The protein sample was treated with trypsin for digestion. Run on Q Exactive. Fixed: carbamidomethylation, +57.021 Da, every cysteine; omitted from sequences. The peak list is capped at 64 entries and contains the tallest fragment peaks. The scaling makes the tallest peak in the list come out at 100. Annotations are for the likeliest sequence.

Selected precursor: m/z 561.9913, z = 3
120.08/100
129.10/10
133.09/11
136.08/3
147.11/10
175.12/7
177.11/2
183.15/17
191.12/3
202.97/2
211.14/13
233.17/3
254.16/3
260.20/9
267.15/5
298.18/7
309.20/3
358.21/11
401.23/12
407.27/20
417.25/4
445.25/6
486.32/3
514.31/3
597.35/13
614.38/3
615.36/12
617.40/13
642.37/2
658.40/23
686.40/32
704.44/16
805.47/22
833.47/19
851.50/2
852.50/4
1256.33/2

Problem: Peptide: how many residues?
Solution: The peptide is 14 residues long.

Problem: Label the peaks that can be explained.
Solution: Imm-F 120.08 | b6 686.40 | a7 805.47 | y3 407.27 | b7 833.47 | int. PI-CO 183.15 | y6 704.44 | y5 617.40 | b5-H2O 597.35 | int. PI 211.14 | b5 615.36 | b3 401.23 | int. PFL 358.21 | y1 147.11 | y1-H2O 129.10 | y2 260.20 | int. SPI 298.18 | int. FSPI 445.25 | y7-H2O++ 417.25 | b4 514.31 | y5++ 309.20 | b2 254.16 | a4 486.32 | y11++ 642.37 | y7 851.50

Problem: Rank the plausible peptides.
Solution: {"RPFLTAFFSPIFLK": "99%"}

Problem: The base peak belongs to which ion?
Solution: m/z 120.08 = Imm-F; the immonium ion of phenylalanine.

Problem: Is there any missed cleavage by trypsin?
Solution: There are none.

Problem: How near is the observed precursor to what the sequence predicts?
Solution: Expected m/z 561.9922; deviation -1.6 ppm.

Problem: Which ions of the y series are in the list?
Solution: y1, y2, y3, y5, y6, y7 and y11.